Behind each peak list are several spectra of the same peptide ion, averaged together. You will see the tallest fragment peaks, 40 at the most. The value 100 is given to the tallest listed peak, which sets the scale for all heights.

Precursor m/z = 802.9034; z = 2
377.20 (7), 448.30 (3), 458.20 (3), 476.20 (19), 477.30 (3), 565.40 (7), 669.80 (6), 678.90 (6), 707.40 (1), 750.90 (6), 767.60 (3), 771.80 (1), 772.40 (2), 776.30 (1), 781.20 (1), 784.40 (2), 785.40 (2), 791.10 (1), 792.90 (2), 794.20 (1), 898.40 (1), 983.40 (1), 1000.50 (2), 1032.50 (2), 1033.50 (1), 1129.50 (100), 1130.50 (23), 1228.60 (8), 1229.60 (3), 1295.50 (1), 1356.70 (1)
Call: TFQVPPEVYAYYK (99%)
Modifications: none | Chemical formula: C79H109N15O21 | Calculated monoisotopic mass: 1603.7922 Da | Share of listed intensity explained: 87% | Source protein: Probable transketolase (SPBC2G5.05, Q9URM2) | Protein's organism: Schizosaccharomyces pombe
Assigned peaks:
y5: 707.40
y8: 1032.50
y9: 1129.50
y9++: 565.40
y10: 1228.60
y11++: 678.90
b3: 377.20
b4: 476.20
b8: 898.40
y11-H2O++: 669.80
b4-H2O: 458.20
a4: 448.30
b4 13C: 477.30
y9 13C: 1130.50
y10 13C: 1229.60

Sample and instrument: The biological source of the sample is Schizosaccharomyces pombe. How were the ions fragmented? By CID. Fragment masses are of low resolution, good to about 0.5 m/z.